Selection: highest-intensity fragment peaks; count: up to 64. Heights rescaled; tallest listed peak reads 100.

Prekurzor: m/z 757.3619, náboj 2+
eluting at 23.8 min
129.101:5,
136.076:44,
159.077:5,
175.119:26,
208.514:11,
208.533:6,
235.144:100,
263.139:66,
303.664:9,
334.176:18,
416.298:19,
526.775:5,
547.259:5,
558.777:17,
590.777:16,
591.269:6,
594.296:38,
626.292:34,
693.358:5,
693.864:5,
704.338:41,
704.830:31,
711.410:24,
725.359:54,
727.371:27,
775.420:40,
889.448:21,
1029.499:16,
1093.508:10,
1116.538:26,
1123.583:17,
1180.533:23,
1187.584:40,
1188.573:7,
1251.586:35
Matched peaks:
  136.076 Imm-Y
  159.077 internal-AS
  175.119 y(1)
  235.144 a(2)
  263.139 b(2)
  334.176 b(3)
  416.298 y(3)
  547.259 y(9) 2+
  558.777 y(10)-CH4SO 2+
  590.777 y(10) 2+
  594.296 y(11)-CH4SO 2+
  626.292 y(11) 2+
  711.410 y(6)-CH4SO
  725.359 prec-CH4SO 2+
  775.420 y(6)
  889.448 y(7)
  1093.508 y(9)
  1116.538 y(10)-CH4SO
  1180.533 y(10)
  1187.584 y(11)-CH4SO
  1251.586 y(11)
Peptide: YVASGM[+15.9949]NPM[+15.9949]DLKR
How sure: secure
Calculated mass: 1512.7065 Da
Matched intensity: 78%
Residues the ladder does not order: Y1-V2, G5-M6, P8-D10, L11-K12

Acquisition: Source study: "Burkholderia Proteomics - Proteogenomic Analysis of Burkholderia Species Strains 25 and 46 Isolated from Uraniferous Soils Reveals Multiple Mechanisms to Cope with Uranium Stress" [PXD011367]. Sampled organism(s): Burkholderia sp. H5.7(2011). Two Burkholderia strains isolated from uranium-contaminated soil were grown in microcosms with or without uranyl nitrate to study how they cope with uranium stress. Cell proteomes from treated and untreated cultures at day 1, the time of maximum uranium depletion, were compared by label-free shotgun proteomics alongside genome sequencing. Recorded for this sample: strain: SRS-46; genome: SAMN08567954; material: cells; treatment: uranyl nitrate; dose: 1000 µM uranium; time: 1 day; medium: 4 M medium with 0.04% yeast extract. The enzyme used for digestion was trypsin. Mass spectrometer: Q Exactive.